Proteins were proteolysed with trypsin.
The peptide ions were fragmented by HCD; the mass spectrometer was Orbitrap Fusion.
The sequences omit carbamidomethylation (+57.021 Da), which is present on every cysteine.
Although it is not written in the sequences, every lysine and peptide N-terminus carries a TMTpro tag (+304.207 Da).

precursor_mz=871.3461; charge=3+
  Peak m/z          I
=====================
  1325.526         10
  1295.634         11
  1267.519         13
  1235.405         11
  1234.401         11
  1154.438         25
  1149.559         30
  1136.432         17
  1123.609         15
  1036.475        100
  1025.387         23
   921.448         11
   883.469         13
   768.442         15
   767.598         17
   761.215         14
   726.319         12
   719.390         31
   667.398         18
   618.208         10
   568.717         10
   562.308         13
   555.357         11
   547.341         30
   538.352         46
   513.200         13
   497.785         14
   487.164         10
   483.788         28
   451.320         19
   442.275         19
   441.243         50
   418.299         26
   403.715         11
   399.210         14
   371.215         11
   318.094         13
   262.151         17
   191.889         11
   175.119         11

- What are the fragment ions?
  y1 at 175.119; y2 at 262.151; y3 at 399.210; b1 at 418.299; b2 at 547.341; b4 at 719.390; b6 at 921.448; b7 at 1036.475; b8 at 1149.559; y6-H3PO4 at 726.319; internal DSD at 318.094

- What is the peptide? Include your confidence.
  LEGDSDDLLEDS[Phospho]DS[Phospho]EEHSR (very strong, 99%)

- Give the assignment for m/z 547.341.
  At m/z 547.341: b2, corresponding to the first 2 residues (LE), charge 1+.